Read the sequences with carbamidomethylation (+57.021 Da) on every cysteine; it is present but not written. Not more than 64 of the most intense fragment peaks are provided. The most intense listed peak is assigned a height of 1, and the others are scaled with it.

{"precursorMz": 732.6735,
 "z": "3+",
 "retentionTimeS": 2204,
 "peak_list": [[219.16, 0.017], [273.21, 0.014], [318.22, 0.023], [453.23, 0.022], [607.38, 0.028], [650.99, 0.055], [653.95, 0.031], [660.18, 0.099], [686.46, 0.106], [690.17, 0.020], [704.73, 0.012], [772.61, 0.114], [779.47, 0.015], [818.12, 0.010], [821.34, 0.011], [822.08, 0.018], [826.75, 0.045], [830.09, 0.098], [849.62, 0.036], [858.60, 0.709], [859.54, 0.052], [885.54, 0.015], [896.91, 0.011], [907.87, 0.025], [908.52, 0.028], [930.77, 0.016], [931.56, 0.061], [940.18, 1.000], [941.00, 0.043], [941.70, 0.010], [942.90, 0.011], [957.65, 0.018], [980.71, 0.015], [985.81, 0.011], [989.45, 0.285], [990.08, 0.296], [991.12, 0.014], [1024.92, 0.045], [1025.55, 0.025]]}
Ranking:
  FAVYGDTAASGNNM[Oxidation]TGKNFSK | 99%
Mods: oxidation on M14
Molecular formula: C94H142N26O33S
Calculated monoisotopic mass: 2194.9953 Da
Mass error: +1.5 ppm
Bond coverage: 10 of 20
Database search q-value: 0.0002
Species: Gallus gallus
Observed mass: 2194.999 Da
Order not shown by the fragments: T7-A8, G11-N18, F19-K21
Peak identities:
b3	318.22
a4	453.23
y11++	607.38
y12++	650.99
y19+++	660.18
y13++	686.46
y15++	772.61
y16++	830.09
y17-H2O++	849.62
y17++	858.60
b18++	908.52
y18++	940.18
y19++	989.45
y20++	1024.92

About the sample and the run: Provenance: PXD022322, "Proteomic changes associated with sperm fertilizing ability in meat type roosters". Origin (species): Gallus gallus. Recorded for this sample: material: spermatozoa. The digesting enzyme was trypsin. The data come from LTQ Orbitrap Velos. Fragment m/z values are accurate only to about 0.5.